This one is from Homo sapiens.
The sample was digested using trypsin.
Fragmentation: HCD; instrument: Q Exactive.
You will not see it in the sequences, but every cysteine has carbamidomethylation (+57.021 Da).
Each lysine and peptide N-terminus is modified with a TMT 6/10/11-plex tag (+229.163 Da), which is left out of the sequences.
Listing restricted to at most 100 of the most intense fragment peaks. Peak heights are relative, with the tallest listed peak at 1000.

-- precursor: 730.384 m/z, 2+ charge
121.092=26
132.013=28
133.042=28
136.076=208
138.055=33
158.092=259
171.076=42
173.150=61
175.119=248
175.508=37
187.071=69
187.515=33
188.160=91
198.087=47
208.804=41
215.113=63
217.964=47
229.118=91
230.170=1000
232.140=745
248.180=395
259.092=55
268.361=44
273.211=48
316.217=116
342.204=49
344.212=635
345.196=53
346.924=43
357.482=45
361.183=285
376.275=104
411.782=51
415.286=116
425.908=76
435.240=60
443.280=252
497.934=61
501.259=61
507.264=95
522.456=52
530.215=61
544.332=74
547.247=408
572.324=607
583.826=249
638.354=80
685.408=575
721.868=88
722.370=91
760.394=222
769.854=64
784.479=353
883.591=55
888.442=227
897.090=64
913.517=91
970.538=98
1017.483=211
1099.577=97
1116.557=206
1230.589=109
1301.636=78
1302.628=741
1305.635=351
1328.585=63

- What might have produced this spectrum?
  NVELVEGEEGR (99%)

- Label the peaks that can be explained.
  158.09 y1-NH3; 175.12 y1; 187.07 internal-EG; 215.11 y2-NH3; 229.12 internal-VE; 230.17 intact tag; 232.14 y2; 259.09 internal-EE; 316.22 a1; 342.20 internal-VEL; 344.21 b1; 361.18 y3; 415.29 a2; 443.28 b2; 530.22 y5-NH3; 544.33 a3; 547.25 y5; 572.32 b3; 685.41 b4; 721.87 precursor-NH3^2; 722.37 precursor-NH3^2 13C; 784.48 b5; 888.44 y8; 913.52 b6; 970.54 b7; 1017.48 y9; 1099.58 b8; 1116.56 y10

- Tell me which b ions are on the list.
  b1, b2, b3, b4, b5, b6, b7 and b8.

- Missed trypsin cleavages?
  No, none.

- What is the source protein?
  Hexokinase-2 (HK2, P52789), residues 692 to 702.